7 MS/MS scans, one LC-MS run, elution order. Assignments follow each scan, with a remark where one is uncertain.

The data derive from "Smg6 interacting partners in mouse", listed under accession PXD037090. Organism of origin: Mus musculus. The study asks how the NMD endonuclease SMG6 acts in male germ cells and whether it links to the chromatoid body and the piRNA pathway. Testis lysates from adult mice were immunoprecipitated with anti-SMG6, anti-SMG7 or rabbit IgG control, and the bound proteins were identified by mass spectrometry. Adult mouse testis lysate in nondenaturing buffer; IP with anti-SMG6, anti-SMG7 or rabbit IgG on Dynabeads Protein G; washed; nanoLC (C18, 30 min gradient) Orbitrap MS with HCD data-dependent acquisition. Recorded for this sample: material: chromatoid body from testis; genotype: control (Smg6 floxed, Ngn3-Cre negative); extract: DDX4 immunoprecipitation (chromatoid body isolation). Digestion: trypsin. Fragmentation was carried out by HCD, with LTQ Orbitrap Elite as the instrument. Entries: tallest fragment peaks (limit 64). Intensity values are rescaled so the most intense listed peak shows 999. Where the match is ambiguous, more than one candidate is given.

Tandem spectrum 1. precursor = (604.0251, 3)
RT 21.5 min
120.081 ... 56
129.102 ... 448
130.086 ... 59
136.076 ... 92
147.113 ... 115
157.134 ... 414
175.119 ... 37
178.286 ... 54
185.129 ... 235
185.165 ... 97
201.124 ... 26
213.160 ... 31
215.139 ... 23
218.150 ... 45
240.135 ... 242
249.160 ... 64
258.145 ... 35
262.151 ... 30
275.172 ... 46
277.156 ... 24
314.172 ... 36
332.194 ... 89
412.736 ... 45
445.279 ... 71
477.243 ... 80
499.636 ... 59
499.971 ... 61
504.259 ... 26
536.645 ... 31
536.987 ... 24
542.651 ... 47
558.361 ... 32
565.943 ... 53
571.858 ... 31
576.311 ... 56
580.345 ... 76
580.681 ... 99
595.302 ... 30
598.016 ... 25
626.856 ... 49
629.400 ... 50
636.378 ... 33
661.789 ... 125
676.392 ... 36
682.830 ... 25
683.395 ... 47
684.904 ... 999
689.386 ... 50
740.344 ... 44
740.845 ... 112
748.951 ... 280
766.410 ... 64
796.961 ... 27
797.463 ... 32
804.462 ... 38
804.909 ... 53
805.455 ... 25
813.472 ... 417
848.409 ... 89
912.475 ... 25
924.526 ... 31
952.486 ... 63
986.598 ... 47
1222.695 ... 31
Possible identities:
- ALEKPERPFLAILGGAK (99%)
Bond coverage: 14 of 16
Order taken from the database: P8-L10
Peak labels:
120.081 ... 56 "imm(F)"
129.102 ... 448 "y1-H2O"
130.086 ... 59 "y1-NH3"
136.076 ... 92 "n/a"
147.113 ... 115 "y1"
157.134 ... 414 "a2"
175.119 ... 37 "n/a"
178.286 ... 54 "n/a"
185.129 ... 235 "b2"
185.165 ... 97 "n/a"
201.124 ... 26 "y2-NH3"
213.160 ... 31 "n/a"
215.139 ... 23 "n/a"
218.150 ... 45 "y2"
240.135 ... 242 "n/a"
249.160 ... 64 "n/a"
258.145 ... 35 "y3-NH3"
262.151 ... 30 "n/a"
275.172 ... 46 "y3"
277.156 ... 24 "n/a"
314.172 ... 36 "b3"
332.194 ... 89 "y4"
412.736 ... 45 "b7²⁺"
445.279 ... 71 "y5"
477.243 ... 80 "n/a"
499.636 ... 59 "y14³⁺"
499.971 ... 61 "y14³⁺ 13C"
504.259 ... 26 "n/a"
536.645 ... 31 "n/a"
536.987 ... 24 "n/a"
542.651 ... 47 "y15³⁺"
558.361 ... 32 "y6"
565.943 ... 53 "n/a"
571.858 ... 31 "y11²⁺"
576.311 ... 56 "n/a"
580.345 ... 76 "y16³⁺"
580.681 ... 99 "y16³⁺ 13C"
595.302 ... 30 "n/a"
598.016 ... 25 "prec-H2O³⁺"
626.856 ... 49 "b11²⁺"
629.400 ... 50 "y7"
636.378 ... 33 "y12²⁺"
661.789 ... 125 "n/a"
676.392 ... 36 "y13-NH3²⁺"
682.830 ... 25 "n/a"
683.395 ... 47 "b12²⁺"
684.904 ... 999 "y13²⁺"
689.386 ... 50 "n/a"
740.344 ... 44 "n/a"
740.845 ... 112 "n/a"
748.951 ... 280 "y14²⁺"
766.410 ... 64 "n/a"
796.961 ... 27 "b15²⁺"
797.463 ... 32 "b15²⁺ 13C"
804.462 ... 38 "y15-H2O²⁺"
804.909 ... 53 "n/a"
805.455 ... 25 "n/a"
813.472 ... 417 "y15²⁺"
848.409 ... 89 "n/a"
912.475 ... 25 "n/a"
924.526 ... 31 "n/a"
952.486 ... 63 "n/a"
986.598 ... 47 "y10"
1222.695 ... 31 "n/a"

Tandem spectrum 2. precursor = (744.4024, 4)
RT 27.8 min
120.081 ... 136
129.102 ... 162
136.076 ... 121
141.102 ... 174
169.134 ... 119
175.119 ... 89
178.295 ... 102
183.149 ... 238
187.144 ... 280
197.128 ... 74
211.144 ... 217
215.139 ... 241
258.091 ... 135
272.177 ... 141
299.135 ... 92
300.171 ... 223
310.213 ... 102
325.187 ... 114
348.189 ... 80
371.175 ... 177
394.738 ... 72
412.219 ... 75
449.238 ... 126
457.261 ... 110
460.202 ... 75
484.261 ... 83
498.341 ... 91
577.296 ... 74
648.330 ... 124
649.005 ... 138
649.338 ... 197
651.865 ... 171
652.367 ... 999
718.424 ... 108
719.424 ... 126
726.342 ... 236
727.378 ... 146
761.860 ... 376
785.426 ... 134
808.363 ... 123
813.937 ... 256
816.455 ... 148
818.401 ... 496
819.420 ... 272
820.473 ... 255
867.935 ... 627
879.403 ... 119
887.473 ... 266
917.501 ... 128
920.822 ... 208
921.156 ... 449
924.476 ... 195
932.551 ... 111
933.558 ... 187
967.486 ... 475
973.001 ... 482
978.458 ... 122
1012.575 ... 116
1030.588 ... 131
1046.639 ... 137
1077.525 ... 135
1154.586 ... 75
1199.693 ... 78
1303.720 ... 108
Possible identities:
- LTPVQKYSIPIVLAGRDLMAC(+57.02)AQTGSGK (99%)
Bond coverage: 15 of 27
Order taken from the database: L1-T2, P3-K6, Y7-S8, G15-M19, G25-K28
Peak labels:
120.081 ... 136 "n/a"
129.102 ... 162 "y1-H2O"
136.076 ... 121 "imm(Y)"
141.102 ... 174 "n/a"
169.134 ... 119 "n/a"
175.119 ... 89 "n/a"
178.295 ... 102 "n/a"
183.149 ... 238 "n/a"
187.144 ... 280 "a2"
197.128 ... 74 "b2-H2O"
211.144 ... 217 "n/a"
215.139 ... 241 "b2"
258.091 ... 135 "n/a"
272.177 ... 141 "n/a"
299.135 ... 92 "n/a"
300.171 ... 223 "n/a"
310.213 ... 102 "internal PIV"
325.187 ... 114 "internal PVQ"
348.189 ... 80 "y4"
371.175 ... 177 "n/a"
394.738 ... 72 "n/a"
412.219 ... 75 "n/a"
449.238 ... 126 "y5"
457.261 ... 110 "n/a"
460.202 ... 75 "n/a"
484.261 ... 83 "n/a"
498.341 ... 91 "n/a"
577.296 ... 74 "y6"
648.330 ... 124 "y7"
649.005 ... 138 "y19³⁺"
649.338 ... 197 "y19³⁺ 13C"
651.865 ... 171 "n/a"
652.367 ... 999 "n/a"
718.424 ... 108 "b13-NH3²⁺"
719.424 ... 126 "n/a"
726.342 ... 236 "y14²⁺"
727.378 ... 146 "n/a"
761.860 ... 376 "y15²⁺"
785.426 ... 134 "n/a"
808.363 ... 123 "y8"
813.937 ... 256 "n/a"
816.455 ... 148 "n/a"
818.401 ... 496 "y16²⁺"
819.420 ... 272 "n/a"
820.473 ... 255 "n/a"
867.935 ... 627 "y17²⁺"
879.403 ... 119 "y9"
887.473 ... 266 "n/a"
917.501 ... 128 "b8"
920.822 ... 208 "y26³⁺"
921.156 ... 449 "y26³⁺ 13C"
924.476 ... 195 "y18²⁺"
932.551 ... 111 "n/a"
933.558 ... 187 "n/a"
967.486 ... 475 "n/a"
973.001 ... 482 "y19²⁺"
978.458 ... 122 "n/a"
1012.575 ... 116 "b9-H2O"
1030.588 ... 131 "b9"
1046.639 ... 137 "n/a"
1077.525 ... 135 "n/a"
1154.586 ... 75 "y22²⁺"
1199.693 ... 78 "n/a"
1303.720 ... 108 "n/a"

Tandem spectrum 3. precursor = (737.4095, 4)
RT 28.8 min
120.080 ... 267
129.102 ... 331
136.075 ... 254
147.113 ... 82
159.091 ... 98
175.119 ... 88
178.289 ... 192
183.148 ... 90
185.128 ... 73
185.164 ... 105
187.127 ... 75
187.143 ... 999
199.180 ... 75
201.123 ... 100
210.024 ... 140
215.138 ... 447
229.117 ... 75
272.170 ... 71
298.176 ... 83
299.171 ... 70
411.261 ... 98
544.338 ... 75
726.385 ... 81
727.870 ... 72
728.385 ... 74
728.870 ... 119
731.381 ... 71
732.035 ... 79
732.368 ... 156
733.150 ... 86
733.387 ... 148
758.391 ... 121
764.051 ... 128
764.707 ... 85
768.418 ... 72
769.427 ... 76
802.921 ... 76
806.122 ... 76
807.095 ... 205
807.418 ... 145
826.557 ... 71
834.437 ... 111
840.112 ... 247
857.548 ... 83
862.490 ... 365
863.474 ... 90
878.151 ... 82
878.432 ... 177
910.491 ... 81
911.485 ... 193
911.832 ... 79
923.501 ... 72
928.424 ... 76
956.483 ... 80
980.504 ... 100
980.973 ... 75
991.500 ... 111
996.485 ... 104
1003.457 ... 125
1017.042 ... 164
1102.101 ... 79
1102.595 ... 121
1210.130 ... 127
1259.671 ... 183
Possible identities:
- TLTIVDTGIGMTKADLINNLGTIAKSGTK (45%)
- TLTLVDTGIGMTKADLINNLGTIAKSGTK (45%)
The I/L forms fit the peaks equally well.
Peak labels for the leading candidate:
120.080 ... 267 "n/a"
129.102 ... 331 "y1-H2O"
136.075 ... 254 "n/a"
147.113 ... 82 "y1"
159.091 ... 98 "n/a"
175.119 ... 88 "n/a"
178.289 ... 192 "n/a"
183.148 ... 90 "n/a"
185.128 ... 73 "internal IA"
185.164 ... 105 "n/a"
187.127 ... 75 "n/a"
187.143 ... 999 "a2"
199.180 ... 75 "n/a"
201.123 ... 100 "internal DL-CO"
210.024 ... 140 "n/a"
215.138 ... 447 "b2"
229.117 ... 75 "internal DL"
272.170 ... 71 "n/a"
298.176 ... 83 "b3-H2O"
299.171 ... 70 "n/a"
411.261 ... 98 "b4-H2O"
544.338 ... 75 "n/a"
726.385 ... 81 "b7-H2O"
727.870 ... 72 "n/a"
728.385 ... 74 "n/a"
728.870 ... 119 "n/a"
731.381 ... 71 "n/a"
732.035 ... 79 "n/a"
732.368 ... 156 "n/a"
733.150 ... 86 "prec-NH3⁴⁺"
733.387 ... 148 "n/a"
758.391 ... 121 "n/a"
764.051 ... 128 "n/a"
764.707 ... 85 "n/a"
768.418 ... 72 "n/a"
769.427 ... 76 "n/a"
802.921 ... 76 "n/a"
806.122 ... 76 "n/a"
807.095 ... 205 "y24³⁺"
807.418 ... 145 "b16-NH3²⁺"
826.557 ... 71 "n/a"
834.437 ... 111 "n/a"
840.112 ... 247 "y25³⁺"
857.548 ... 83 "n/a"
862.490 ... 365 "y9"
863.474 ... 90 "b17-H2O²⁺"
878.151 ... 82 "n/a"
878.432 ... 177 "n/a"
910.491 ... 81 "n/a"
911.485 ... 193 "y27³⁺"
911.832 ... 79 "n/a"
923.501 ... 72 "n/a"
928.424 ... 76 "n/a"
956.483 ... 80 "n/a"
980.504 ... 100 "n/a"
980.973 ... 75 "n/a"
991.500 ... 111 "n/a"
996.485 ... 104 "n/a"
1003.457 ... 125 "n/a"
1017.042 ... 164 "y20²⁺"
1102.101 ... 79 "y22²⁺"
1102.595 ... 121 "b11"
1210.130 ... 127 "y24²⁺"
1259.671 ... 183 "y25²⁺"

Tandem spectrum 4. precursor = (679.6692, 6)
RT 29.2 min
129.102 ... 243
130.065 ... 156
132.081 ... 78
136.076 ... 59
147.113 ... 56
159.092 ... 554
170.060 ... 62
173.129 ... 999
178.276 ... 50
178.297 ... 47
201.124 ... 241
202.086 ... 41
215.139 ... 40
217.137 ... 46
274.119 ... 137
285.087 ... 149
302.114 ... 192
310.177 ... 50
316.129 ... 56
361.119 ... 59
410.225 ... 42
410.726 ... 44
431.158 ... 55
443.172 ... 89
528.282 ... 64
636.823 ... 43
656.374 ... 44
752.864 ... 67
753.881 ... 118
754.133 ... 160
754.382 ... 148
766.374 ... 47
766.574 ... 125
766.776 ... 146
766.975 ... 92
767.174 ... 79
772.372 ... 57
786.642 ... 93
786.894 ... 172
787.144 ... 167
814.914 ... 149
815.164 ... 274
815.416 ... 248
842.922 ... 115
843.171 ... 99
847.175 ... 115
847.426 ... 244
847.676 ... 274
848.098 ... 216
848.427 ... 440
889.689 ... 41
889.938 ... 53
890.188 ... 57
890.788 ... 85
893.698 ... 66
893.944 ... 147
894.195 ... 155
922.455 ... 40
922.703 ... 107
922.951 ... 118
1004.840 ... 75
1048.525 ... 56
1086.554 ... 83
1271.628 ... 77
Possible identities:
- TVWDWELMNDIKPIWQRPSKEVEEDEYKAFYK (90%)
Bond coverage: 10 of 31
Order taken from the database: T1-V2, W3-L7, N9-I11, P13-E26, A29-F30
Peak labels:
129.102 ... 243 "y1-H2O"
130.065 ... 156 "n/a"
132.081 ... 78 "n/a"
136.076 ... 59 "imm(Y)"
147.113 ... 56 "y1"
159.092 ... 554 "imm(W)"
170.060 ... 62 "n/a"
173.129 ... 999 "a2"
178.276 ... 50 "n/a"
178.297 ... 47 "n/a"
201.124 ... 241 "b2"
202.086 ... 41 "n/a"
215.139 ... 40 "n/a"
217.137 ... 46 "n/a"
274.119 ... 137 "n/a"
285.087 ... 149 "n/a"
302.114 ... 192 "n/a"
310.177 ... 50 "y2"
316.129 ... 56 "n/a"
361.119 ... 59 "internal MND"
410.225 ... 42 "y6²⁺"
410.726 ... 44 "y6²⁺ 13C"
431.158 ... 55 "internal DWE"
443.172 ... 89 "n/a"
528.282 ... 64 "y4"
636.823 ... 43 "n/a"
656.374 ... 44 "y5"
752.864 ... 67 "n/a"
753.881 ... 118 "n/a"
754.133 ... 160 "n/a"
754.382 ... 148 "n/a"
766.374 ... 47 "b12²⁺"
766.574 ... 125 "n/a"
766.776 ... 146 "n/a"
766.975 ... 92 "n/a"
767.174 ... 79 "n/a"
772.372 ... 57 "n/a"
786.642 ... 93 "n/a"
786.894 ... 172 "n/a"
787.144 ... 167 "n/a"
814.914 ... 149 "n/a"
815.164 ... 274 "n/a"
815.416 ... 248 "n/a"
842.922 ... 115 "n/a"
843.171 ... 99 "n/a"
847.175 ... 115 "n/a"
847.426 ... 244 "n/a"
847.676 ... 274 "n/a"
848.098 ... 216 "y20³⁺"
848.427 ... 440 "y20³⁺ 13C"
889.689 ... 41 "n/a"
889.938 ... 53 "n/a"
890.188 ... 57 "n/a"
890.788 ... 85 "y21³⁺"
893.698 ... 66 "n/a"
893.944 ... 147 "n/a"
894.195 ... 155 "n/a"
922.455 ... 40 "y15-H2O²⁺"
922.703 ... 107 "n/a"
922.951 ... 118 "n/a"
1004.840 ... 75 "y24³⁺"
1048.525 ... 56 "y25³⁺"
1086.554 ... 83 "n/a"
1271.628 ... 77 "y20²⁺"

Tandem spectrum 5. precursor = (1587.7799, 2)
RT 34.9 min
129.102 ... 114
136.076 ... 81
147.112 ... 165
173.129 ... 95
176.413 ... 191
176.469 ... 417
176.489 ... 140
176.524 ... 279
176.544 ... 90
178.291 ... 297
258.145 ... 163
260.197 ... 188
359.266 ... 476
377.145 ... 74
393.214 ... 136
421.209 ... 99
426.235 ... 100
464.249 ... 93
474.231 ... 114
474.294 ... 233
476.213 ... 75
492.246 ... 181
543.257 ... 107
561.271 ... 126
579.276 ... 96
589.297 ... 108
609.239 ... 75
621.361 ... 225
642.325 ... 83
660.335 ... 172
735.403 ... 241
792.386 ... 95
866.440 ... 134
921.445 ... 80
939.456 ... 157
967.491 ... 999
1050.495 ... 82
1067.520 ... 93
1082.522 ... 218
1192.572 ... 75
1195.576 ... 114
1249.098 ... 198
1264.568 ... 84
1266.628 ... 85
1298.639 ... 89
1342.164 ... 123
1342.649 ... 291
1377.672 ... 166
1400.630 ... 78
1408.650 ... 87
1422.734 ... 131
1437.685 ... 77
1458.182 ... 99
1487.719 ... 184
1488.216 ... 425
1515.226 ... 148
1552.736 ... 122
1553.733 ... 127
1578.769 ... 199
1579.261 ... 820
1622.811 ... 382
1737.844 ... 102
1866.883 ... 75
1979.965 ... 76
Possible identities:
- SLGYASVNFQQLEDAERALDTMNFDVIK (99%)
Bond coverage: 25 of 27
Order taken from the database: S1-L2, A15-E16
Peak labels:
129.102 ... 114 "y1-H2O"
136.076 ... 81 "imm(Y)"
147.112 ... 165 "y1"
173.129 ... 95 "a2"
176.413 ... 191 "n/a"
176.469 ... 417 "n/a"
176.489 ... 140 "n/a"
176.524 ... 279 "n/a"
176.544 ... 90 "n/a"
178.291 ... 297 "n/a"
258.145 ... 163 "b3"
260.197 ... 188 "y2"
359.266 ... 476 "y3"
377.145 ... 74 "internal NFD"
393.214 ... 136 "a4"
421.209 ... 99 "b4"
426.235 ... 100 "n/a"
464.249 ... 93 "a5"
474.231 ... 114 "b5-H2O"
474.294 ... 233 "y4"
476.213 ... 75 "internal NFDV"
492.246 ... 181 "b5"
543.257 ... 107 "n/a"
561.271 ... 126 "b6-H2O"
579.276 ... 96 "b6"
589.297 ... 108 "n/a"
609.239 ... 75 "n/a"
621.361 ... 225 "y5"
642.325 ... 83 "n/a"
660.335 ... 172 "b7-H2O"
735.403 ... 241 "y6"
792.386 ... 95 "b8"
866.440 ... 134 "y7"
921.445 ... 80 "b9-H2O"
939.456 ... 157 "b9"
967.491 ... 999 "y8"
1050.495 ... 82 "b10-NH3"
1067.520 ... 93 "b10"
1082.522 ... 218 "y9"
1192.572 ... 75 "n/a"
1195.576 ... 114 "b11"
1249.098 ... 198 "y21²⁺"
1264.568 ... 84 "n/a"
1266.628 ... 85 "y11"
1298.639 ... 89 "y22²⁺"
1342.164 ... 123 "y23²⁺"
1342.649 ... 291 "n/a"
1377.672 ... 166 "y24²⁺"
1400.630 ... 78 "n/a"
1408.650 ... 87 "b25²⁺"
1422.734 ... 131 "y12"
1437.685 ... 77 "b13"
1458.182 ... 99 "b26²⁺"
1487.719 ... 184 "y26²⁺"
1488.216 ... 425 "y26²⁺ 13C"
1515.226 ... 148 "n/a"
1552.736 ... 122 "b14"
1553.733 ... 127 "b14 13C"
1578.769 ... 199 "prec-H2O²⁺"
1579.261 ... 820 "prec-NH3²⁺"
1622.811 ... 382 "y14"
1737.844 ... 102 "y15"
1866.883 ... 75 "y16"
1979.965 ... 76 "b18"

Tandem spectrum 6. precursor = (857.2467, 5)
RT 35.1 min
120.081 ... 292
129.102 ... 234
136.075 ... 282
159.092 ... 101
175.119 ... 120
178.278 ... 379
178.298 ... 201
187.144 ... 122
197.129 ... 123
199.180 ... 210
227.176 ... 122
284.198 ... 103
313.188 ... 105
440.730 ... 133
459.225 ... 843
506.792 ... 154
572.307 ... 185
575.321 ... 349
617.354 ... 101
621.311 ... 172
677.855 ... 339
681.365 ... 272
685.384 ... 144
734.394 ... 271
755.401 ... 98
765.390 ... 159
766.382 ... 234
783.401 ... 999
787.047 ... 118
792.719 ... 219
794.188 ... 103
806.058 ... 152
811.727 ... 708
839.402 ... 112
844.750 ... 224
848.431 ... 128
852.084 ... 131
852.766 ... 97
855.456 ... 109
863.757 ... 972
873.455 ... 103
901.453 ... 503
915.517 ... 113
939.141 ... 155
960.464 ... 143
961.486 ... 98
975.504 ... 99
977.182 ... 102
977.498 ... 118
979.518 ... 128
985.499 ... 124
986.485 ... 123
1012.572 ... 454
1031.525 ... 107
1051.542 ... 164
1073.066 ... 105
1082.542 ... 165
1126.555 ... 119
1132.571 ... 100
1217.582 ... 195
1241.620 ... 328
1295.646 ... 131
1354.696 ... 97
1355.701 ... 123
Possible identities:
- QALQGDAVPVFDLLILGVGPDGHTC(+57.02)SLFPDHPLLQEREK (90%)
Bond coverage: 17 of 38
Order taken from the database: Q1-L3, Q4-V8, P9-V10, F11-D12, P20-D21, G22-H23, T24-F28, P29-D30, L33-K39
Peak labels:
120.081 ... 292 "imm(F)"
129.102 ... 234 "y1-H2O"
136.075 ... 282 "n/a"
159.092 ... 101 "n/a"
175.119 ... 120 "n/a"
178.278 ... 379 "n/a"
178.298 ... 201 "n/a"
187.144 ... 122 "n/a"
197.129 ... 123 "internal VP"
199.180 ... 210 "internal LL-CO"
227.176 ... 122 "internal LL"
284.198 ... 103 "internal ILG"
313.188 ... 105 "b3"
440.730 ... 133 "n/a"
459.225 ... 843 "internal PVFD"
506.792 ... 154 "y8²⁺"
572.307 ... 185 "internal PVFDL"
575.321 ... 349 "y9²⁺"
617.354 ... 101 "n/a"
621.311 ... 172 "n/a"
677.855 ... 339 "n/a"
681.365 ... 272 "y11²⁺"
685.384 ... 144 "n/a"
734.394 ... 271 "n/a"
755.401 ... 98 "a8"
765.390 ... 159 "b8-H2O"
766.382 ... 234 "b8-NH3"
783.401 ... 999 "b8"
787.047 ... 118 "n/a"
792.719 ... 219 "y20³⁺"
794.188 ... 103 "n/a"
806.058 ... 152 "n/a"
811.727 ... 708 "y21³⁺"
839.402 ... 112 "n/a"
844.750 ... 224 "y22³⁺"
848.431 ... 128 "n/a"
852.084 ... 131 "n/a"
852.766 ... 97 "n/a"
855.456 ... 109 "n/a"
863.757 ... 972 "y23³⁺"
873.455 ... 103 "n/a"
901.453 ... 503 "y24³⁺"
915.517 ... 113 "y7"
939.141 ... 155 "y25³⁺"
960.464 ... 143 "n/a"
961.486 ... 98 "n/a"
975.504 ... 99 "n/a"
977.182 ... 102 "n/a"
977.498 ... 118 "n/a"
979.518 ... 128 "b10"
985.499 ... 124 "y16²⁺"
986.485 ... 123 "n/a"
1012.572 ... 454 "y8"
1031.525 ... 107 "n/a"
1051.542 ... 164 "n/a"
1073.066 ... 105 "n/a"
1082.542 ... 165 "y18²⁺"
1126.555 ... 119 "n/a"
1132.571 ... 100 "n/a"
1217.582 ... 195 "n/a"
1241.620 ... 328 "b12"
1295.646 ... 131 "n/a"
1354.696 ... 97 "b13"
1355.701 ... 123 "b13 13C"

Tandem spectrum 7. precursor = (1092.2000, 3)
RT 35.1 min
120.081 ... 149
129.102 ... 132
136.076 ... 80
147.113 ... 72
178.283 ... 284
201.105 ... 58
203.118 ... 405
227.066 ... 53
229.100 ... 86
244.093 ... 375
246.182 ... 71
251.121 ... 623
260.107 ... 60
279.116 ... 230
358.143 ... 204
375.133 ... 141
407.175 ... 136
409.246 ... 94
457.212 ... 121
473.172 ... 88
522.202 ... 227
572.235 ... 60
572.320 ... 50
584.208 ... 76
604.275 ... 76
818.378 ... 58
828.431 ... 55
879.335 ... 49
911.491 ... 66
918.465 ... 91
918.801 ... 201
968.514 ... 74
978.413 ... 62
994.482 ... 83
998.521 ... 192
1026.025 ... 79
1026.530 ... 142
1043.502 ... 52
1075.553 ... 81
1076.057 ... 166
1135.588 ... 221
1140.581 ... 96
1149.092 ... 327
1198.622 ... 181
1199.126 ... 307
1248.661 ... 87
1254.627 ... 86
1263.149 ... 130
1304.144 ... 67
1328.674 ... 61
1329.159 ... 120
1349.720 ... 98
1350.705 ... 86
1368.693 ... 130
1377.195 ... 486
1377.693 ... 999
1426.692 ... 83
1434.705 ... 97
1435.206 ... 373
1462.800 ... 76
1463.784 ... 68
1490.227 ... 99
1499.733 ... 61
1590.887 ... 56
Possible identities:
- FMQDPMEVFVDDETKLTLHGLQQYYVK (99%)
Bond coverage: 20 of 26
Order taken from the database: F1-M2, D12-T14, G20-L21, Q22-Y24
Peak labels:
120.081 ... 149 "imm(F)"
129.102 ... 132 "y1-H2O"
136.076 ... 80 "imm(Y)"
147.113 ... 72 "y1"
178.283 ... 284 "n/a"
201.105 ... 58 "internal PM-CO"
203.118 ... 405 "n/a"
227.066 ... 53 "n/a"
229.100 ... 86 "internal PM"
244.093 ... 375 "internal QD"
246.182 ... 71 "y2"
251.121 ... 623 "a2"
260.107 ... 60 "internal MQ"
279.116 ... 230 "b2"
358.143 ... 204 "internal PME"
375.133 ... 141 "internal MQD"
407.175 ... 136 "b3"
409.246 ... 94 "y3"
457.212 ... 121 "internal PMEV"
473.172 ... 88 "internal DPME"
522.202 ... 227 "b4"
572.235 ... 60 "n/a"
572.320 ... 50 "n/a"
584.208 ... 76 "n/a"
604.275 ... 76 "n/a"
818.378 ... 58 "n/a"
828.431 ... 55 "y6"
879.335 ... 49 "b7"
911.491 ... 66 "n/a"
918.465 ... 91 "n/a"
918.801 ... 201 "n/a"
968.514 ... 74 "y16²⁺"
978.413 ... 62 "b8"
994.482 ... 83 "n/a"
998.521 ... 192 "y8"
1026.025 ... 79 "y17²⁺"
1026.530 ... 142 "y17²⁺ 13C"
1043.502 ... 52 "n/a"
1075.553 ... 81 "y18²⁺"
1076.057 ... 166 "y18²⁺ 13C"
1135.588 ... 221 "y9"
1140.581 ... 96 "y19-NH3²⁺"
1149.092 ... 327 "y19²⁺"
1198.622 ... 181 "y20²⁺"
1199.126 ... 307 "y20²⁺ 13C"
1248.661 ... 87 "y10"
1254.627 ... 86 "y21-NH3²⁺"
1263.149 ... 130 "y21²⁺"
1304.144 ... 67 "n/a"
1328.674 ... 61 "y22²⁺"
1329.159 ... 120 "n/a"
1349.720 ... 98 "y11"
1350.705 ... 86 "n/a"
1368.693 ... 130 "y23-NH3²⁺"
1377.195 ... 486 "y23²⁺"
1377.693 ... 999 "y23²⁺ 13C"
1426.692 ... 83 "n/a"
1434.705 ... 97 "y24²⁺"
1435.206 ... 373 "n/a"
1462.800 ... 76 "y12"
1463.784 ... 68 "n/a"
1490.227 ... 99 "y25-NH3²⁺"
1499.733 ... 61 "n/a"
1590.887 ... 56 "y13"